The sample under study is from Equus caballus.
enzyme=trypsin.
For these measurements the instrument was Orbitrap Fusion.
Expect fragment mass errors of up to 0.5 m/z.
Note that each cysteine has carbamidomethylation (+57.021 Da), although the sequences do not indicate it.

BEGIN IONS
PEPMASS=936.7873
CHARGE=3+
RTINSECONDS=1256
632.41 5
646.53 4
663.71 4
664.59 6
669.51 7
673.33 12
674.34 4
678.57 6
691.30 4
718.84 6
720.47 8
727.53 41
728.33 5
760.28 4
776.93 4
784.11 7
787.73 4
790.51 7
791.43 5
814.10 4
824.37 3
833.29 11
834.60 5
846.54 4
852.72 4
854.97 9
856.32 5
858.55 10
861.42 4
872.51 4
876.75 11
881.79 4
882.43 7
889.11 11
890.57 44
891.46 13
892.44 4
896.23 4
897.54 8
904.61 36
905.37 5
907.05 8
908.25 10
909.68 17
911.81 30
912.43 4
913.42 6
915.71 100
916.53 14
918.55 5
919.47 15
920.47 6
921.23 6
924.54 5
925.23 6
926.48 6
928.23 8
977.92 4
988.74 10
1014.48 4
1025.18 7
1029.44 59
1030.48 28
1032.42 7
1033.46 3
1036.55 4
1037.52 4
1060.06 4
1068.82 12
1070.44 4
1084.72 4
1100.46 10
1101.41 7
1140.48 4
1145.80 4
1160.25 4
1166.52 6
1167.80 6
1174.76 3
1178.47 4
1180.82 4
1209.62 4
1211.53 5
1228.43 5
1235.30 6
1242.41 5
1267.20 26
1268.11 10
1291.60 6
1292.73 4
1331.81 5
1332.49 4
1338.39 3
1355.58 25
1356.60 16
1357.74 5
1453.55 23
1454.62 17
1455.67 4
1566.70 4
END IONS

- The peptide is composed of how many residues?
  Peptide length = 27 residues.

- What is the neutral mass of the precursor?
  In daltons, 2807.340, from (m/z − 1.00728) × 3.

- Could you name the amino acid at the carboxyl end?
  Residue: lysine (K).

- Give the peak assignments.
  - y7, 673.33
- y7 isotope, 674.34
- y15^2, 727.53
- y8, 760.28
- b7, 833.29
- b15^2, 854.97
- y9, 861.42
- y18^2, 889.11
- b16^2, 890.57
- y19-18^2, 915.71
- y19^2, 924.54
- y20^2, 988.74
- y11, 1029.44
- y11 isotope, 1030.48
- b9, 1032.42
- b9 isotope, 1033.46
- b20^2, 1068.82
- y12, 1100.46
- b25^2, 1267.20
- b12, 1355.58
- y15, 1453.55
- y15 isotope, 1454.62
- y16, 1566.70

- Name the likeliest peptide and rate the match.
  (ac)-M(ox)EEGGRDKAPLLPQQAPATSPGGADEK [99%]